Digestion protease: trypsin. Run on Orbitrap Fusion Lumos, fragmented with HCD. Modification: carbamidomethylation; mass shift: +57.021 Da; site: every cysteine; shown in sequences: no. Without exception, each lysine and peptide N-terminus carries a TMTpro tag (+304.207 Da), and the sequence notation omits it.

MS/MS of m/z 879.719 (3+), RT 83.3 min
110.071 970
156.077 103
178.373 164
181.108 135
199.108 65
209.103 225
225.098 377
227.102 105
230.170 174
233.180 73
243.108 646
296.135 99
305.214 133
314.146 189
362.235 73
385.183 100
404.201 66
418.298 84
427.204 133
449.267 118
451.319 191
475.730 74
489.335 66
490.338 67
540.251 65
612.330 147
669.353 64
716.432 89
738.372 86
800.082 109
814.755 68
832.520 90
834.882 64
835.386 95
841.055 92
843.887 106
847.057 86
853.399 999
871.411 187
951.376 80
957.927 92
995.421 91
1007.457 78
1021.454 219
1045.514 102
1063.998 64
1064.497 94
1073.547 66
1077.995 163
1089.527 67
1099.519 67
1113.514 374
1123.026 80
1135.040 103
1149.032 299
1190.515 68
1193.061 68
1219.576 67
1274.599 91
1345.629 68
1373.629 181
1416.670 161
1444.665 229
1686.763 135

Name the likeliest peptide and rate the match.
GSYGS(ph)DPEEEEYRQQLAAHS 99%

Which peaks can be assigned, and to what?
110.07: imm. H
181.11: internal AH-CO
199.11: internal PE-CO
209.10: internal AH
225.10: y2-H2O
227.10: internal PE
243.11: y2
296.14: y3-H2O
305.21: whole tag
314.15: y3
362.24: b1
385.18: y4
449.27: b2
612.33: b3
669.35: b4
738.37: b5-H3PO4
834.88: y14-H2O++
835.39: y14-H2O++ M+1
843.89: y14++
847.06: prec-H3PO4+++
853.40: b6-H3PO4
951.38: b6
1021.45: b15-H3PO4++
1073.55: y9
1078.00: b16-H3PO4++
1113.51: b17-H3PO4++
1149.03: b18-H3PO4++
1686.76: y14